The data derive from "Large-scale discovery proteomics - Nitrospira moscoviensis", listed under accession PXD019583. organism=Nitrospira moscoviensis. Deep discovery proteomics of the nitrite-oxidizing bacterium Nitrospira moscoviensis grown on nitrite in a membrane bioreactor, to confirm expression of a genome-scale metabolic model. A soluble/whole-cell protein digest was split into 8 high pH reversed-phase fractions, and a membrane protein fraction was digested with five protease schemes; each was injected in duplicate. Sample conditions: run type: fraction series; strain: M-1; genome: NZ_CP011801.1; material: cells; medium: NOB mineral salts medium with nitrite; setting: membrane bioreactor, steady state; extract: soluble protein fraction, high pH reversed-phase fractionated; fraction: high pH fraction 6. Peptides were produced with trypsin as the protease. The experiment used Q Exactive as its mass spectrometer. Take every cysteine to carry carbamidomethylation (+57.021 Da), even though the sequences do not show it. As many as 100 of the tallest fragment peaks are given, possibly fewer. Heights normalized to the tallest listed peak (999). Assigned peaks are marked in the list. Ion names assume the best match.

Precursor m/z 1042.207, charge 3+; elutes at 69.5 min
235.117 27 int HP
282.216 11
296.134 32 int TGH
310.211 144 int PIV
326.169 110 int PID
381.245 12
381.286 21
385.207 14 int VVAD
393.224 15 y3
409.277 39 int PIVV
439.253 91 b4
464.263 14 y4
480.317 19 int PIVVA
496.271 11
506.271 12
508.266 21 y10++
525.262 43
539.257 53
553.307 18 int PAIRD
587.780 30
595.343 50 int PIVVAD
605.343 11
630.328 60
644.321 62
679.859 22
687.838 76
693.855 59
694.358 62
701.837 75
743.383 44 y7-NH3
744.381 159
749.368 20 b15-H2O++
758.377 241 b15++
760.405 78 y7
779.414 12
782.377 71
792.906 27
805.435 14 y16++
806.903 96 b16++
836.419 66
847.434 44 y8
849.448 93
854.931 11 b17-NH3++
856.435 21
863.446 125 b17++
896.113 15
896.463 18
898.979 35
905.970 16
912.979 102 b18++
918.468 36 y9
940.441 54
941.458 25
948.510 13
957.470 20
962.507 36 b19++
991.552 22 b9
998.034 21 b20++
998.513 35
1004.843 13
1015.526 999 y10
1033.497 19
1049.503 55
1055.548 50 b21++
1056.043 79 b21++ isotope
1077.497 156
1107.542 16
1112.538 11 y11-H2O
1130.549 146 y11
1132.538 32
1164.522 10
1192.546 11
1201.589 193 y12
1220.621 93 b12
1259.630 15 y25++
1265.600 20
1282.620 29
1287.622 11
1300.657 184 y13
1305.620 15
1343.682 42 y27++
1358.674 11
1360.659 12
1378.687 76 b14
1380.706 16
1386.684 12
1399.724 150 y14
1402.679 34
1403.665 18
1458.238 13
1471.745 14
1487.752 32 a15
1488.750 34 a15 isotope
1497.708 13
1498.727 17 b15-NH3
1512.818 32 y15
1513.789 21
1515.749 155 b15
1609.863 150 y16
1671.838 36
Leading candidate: IPIDPAIRDGGDTGHPIVVADPASPQAAAFR
Est. probability: 98%
Alternative assignments: none close
Modified residues: none
Molecular formula: C138H218N40O43
Explained intensity: 68%
Backbone bonds with an ion: 17 of 30
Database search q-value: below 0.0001
Species: Nitrospira moscoviensis
Neutral mass: 3123.599 Da
Order not fixed by the main ion series: I1-D4, P5-A6, I7-D9, G10-D12, T13-G14, P25-A27, A29-R31